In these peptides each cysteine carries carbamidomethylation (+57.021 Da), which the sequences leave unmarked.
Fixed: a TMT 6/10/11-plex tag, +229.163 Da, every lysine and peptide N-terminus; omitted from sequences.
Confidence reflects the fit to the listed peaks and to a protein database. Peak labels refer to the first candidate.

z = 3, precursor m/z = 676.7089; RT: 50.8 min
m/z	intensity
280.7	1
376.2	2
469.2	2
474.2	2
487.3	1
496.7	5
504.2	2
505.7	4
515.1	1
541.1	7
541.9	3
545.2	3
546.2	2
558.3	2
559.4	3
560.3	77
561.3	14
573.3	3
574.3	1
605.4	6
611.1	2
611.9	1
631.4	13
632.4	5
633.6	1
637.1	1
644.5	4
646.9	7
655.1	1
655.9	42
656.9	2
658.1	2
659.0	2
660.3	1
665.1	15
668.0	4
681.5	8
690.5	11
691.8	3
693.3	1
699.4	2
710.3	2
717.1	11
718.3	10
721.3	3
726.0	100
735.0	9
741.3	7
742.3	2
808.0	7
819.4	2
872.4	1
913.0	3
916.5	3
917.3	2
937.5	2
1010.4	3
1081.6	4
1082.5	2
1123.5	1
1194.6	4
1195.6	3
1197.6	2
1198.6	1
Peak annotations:
m/z 376.2: y(1)
m/z 560.3: y(3)
m/z 631.4: y(4)
m/z 718.3: y(5)
m/z 819.4: y(6)
m/z 644.5: y(11)++
m/z 573.3: b(3)
m/z 741.3: b(5)
m/z 1010.4: b(8)
m/z 505.7: b(8)++
m/z 1081.6: b(9)
m/z 605.4: b(10)++
m/z 655.9: b(11)++
m/z 735.0: b(13)++
m/z 496.7: b(8)-H2O++
m/z 646.9: b(11)-H2O++
m/z 690.5: b(12)-H2O++
m/z 726.0: b(13)-H2O++
m/z 561.3: y(3) iso1
m/z 574.3: b(3) iso1
m/z 632.4: y(4) iso1
m/z 742.3: b(5) iso1
m/z 1082.5: b(9) iso1
Ranked matches:
* NQTPAPTAAQTSAPSK	99%
Matched intensity: 73% | Backbone bonds with an ion: 9 of 15 | From protein: Disco-interacting protein 2 homolog B (Dip2b, Q3UH60) | Location: 68-83 | Organism: Mus musculus | Order taken from the database: N1-T3, P4-A5, P6-A8, P14-S15

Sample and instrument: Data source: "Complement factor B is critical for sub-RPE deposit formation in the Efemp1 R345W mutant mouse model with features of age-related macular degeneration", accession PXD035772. The analysed material came from Mus musculus. Proteolysis was carried out with trypsin. Data were collected with CID fragmentation on Orbitrap Fusion Lumos. Fragment masses are of low resolution, good to about 0.5 m/z.